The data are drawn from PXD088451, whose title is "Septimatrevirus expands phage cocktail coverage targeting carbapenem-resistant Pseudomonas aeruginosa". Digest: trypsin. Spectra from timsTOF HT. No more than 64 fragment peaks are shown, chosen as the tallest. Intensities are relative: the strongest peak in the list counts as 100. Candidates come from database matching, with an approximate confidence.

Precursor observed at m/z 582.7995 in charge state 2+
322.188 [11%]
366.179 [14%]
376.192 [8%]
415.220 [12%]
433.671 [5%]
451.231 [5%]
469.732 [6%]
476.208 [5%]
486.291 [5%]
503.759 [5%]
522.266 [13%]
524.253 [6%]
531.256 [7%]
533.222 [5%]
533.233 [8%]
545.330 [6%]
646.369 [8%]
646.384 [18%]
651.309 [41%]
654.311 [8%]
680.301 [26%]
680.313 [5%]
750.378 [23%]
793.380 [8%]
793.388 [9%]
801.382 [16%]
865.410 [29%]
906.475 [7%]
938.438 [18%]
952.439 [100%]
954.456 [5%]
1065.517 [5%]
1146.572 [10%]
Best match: VLSDVEAEFR
Posterior probability: 99%
Molecular formula: C51H81N13O18
Intensity explained: 54%
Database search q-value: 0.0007
Measured neutral mass: 1163.584 Da
Fragment ions: 322.188 is y2+, 415.220 is b4+, 451.231 is y3+, 522.266 is y4+, 524.253 is y9-H2O++, 651.309 is y5+, 750.378 is y6+, 865.410 is y7+, 952.439 is y8+, 1065.517 is y9+